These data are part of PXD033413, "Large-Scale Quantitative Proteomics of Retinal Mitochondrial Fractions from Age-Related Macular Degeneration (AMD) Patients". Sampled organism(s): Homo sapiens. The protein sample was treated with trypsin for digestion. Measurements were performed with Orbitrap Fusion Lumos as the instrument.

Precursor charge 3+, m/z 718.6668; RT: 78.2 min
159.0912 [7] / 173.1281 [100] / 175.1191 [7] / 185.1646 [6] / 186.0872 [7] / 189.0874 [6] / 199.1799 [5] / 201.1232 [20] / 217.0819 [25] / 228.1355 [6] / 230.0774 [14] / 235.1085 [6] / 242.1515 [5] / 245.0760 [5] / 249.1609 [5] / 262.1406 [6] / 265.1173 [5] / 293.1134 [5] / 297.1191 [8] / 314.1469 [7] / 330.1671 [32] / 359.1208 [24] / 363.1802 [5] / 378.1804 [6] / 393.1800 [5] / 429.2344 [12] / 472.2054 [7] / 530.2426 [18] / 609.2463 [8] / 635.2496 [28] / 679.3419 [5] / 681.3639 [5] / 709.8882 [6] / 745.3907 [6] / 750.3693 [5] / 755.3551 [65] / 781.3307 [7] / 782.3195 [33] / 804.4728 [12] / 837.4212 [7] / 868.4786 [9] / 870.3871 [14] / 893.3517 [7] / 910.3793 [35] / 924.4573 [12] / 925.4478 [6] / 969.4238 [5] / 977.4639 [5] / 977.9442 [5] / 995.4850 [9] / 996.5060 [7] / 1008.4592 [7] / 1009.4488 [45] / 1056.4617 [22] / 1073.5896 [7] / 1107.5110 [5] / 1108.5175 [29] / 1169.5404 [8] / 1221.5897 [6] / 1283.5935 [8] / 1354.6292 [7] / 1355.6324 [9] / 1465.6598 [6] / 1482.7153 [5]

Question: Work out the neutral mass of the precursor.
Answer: 2152.979 Da, which is the difference m/z − 1.00728 multiplied by 3.

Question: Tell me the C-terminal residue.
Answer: The residue is lysine (K).

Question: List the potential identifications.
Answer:
1. TVNDELQANIWDPQHMDK [0.99]

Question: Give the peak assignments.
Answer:
159.0912  imm W
173.1281  a2
201.1232  b2
262.1406  y2
314.1469  QAN internal
359.1208  NDE internal
363.1802  PQH internal
378.1804  y6 2+
393.1800  y3
472.2054  NDEL internal
530.2426  y4
609.2463  PQHMD internal
755.3551  y6
870.3871  y7
1056.4617  y8
1169.5404  y9
1283.5935  y10
1354.6292  y11
1355.6324  y11 isotope
1465.6598  y12-NH3

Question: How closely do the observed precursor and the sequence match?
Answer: Error -2.9 ppm vs. calculated m/z 718.6689.

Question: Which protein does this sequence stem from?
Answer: Protein EFR3 homolog B (EFR3B, Q9Y2G0), residues 178 to 195.